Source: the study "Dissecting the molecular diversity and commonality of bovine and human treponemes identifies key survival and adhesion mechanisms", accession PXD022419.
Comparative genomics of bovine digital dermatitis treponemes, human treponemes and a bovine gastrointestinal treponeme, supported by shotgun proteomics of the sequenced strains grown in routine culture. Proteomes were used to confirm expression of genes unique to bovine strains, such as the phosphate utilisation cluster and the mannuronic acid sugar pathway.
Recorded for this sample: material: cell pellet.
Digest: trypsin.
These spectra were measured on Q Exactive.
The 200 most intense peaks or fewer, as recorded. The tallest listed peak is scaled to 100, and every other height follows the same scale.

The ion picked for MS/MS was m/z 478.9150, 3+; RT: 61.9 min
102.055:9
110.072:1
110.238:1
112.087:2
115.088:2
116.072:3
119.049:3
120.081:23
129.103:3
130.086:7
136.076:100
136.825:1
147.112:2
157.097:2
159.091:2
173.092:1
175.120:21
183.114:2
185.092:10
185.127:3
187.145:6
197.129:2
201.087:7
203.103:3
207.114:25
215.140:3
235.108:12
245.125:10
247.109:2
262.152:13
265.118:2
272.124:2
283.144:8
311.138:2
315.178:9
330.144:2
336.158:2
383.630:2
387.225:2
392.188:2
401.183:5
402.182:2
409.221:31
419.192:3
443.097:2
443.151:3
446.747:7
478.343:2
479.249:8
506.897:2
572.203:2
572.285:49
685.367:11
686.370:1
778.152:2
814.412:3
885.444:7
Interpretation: AYTTIAEIYFSR
Confidence: secure
Formula: C67H99N15O20; Calculated mass: 1433.7191 Da; Bonds covered: 9 of 11; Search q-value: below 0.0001; Source protein: Tetratricopeptide repeat protein (FUT82_07230, A0A0B7GUI4); Position in protein: 102-113; Residues whose order the peaks leave open: A1-Y2, T4-I5
Peak assignments:
immonium E: 102.055
immonium R-NH3: 112.087
immonium F: 120.081
immonium Y: 136.076
int(AE-CO): 173.092
y1: 175.120
int(TT-H2O): 185.092
int(IA): 185.127
int(TI-CO): 187.145
int(TI-H2O): 197.129
int(AE): 201.087
int(TT): 203.103
a2: 207.114
int(TI): 215.140
b2: 235.108
y2-NH3: 245.125
int(YT-H2O): 247.109
y2: 262.152
int(YT): 265.118
int(YF-CO): 283.144
int(YF): 311.138
b3: 336.158
int(TTIA): 387.225
y3: 409.221
b4-H2O: 419.192
int(YTTI): 479.249
y4: 572.285
y5: 685.367
y5 isotope: 686.370
y6: 814.412
y7: 885.444